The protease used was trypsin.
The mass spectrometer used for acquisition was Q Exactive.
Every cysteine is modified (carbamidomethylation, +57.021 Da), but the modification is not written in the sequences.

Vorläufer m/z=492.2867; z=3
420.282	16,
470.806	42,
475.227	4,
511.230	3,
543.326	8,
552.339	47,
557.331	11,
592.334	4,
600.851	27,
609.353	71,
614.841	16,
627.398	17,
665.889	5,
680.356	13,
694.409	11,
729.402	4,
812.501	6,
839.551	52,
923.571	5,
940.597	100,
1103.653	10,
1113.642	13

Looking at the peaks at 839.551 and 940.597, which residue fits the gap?
Peak-to-peak difference 101.046; matches threonine (T), residue mass 101.048.

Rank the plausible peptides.
- SGINYTIVRPGGLK, 0.99

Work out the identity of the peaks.
y8^2+ (420.282), y9^2+ (470.806), y10-H2O^2+ (543.326), y10^2+ (552.339), y11-NH3^2+ (600.851), y11^2+ (609.353), y6 (627.398), y12^2+ (665.889), y13^2+ (694.409), y8 (839.551), y9-NH3 (923.571), y9 (940.597), y10 (1103.653)

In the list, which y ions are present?
y6, y8, y9, y10, y11, y12 and y13.

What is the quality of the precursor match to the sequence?
Error +5.4 ppm vs. calculated m/z 492.2841.

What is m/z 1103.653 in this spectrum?
m/z 1103.653: y10, the last 10 residues (YTIVRPGGLK), charge 1+.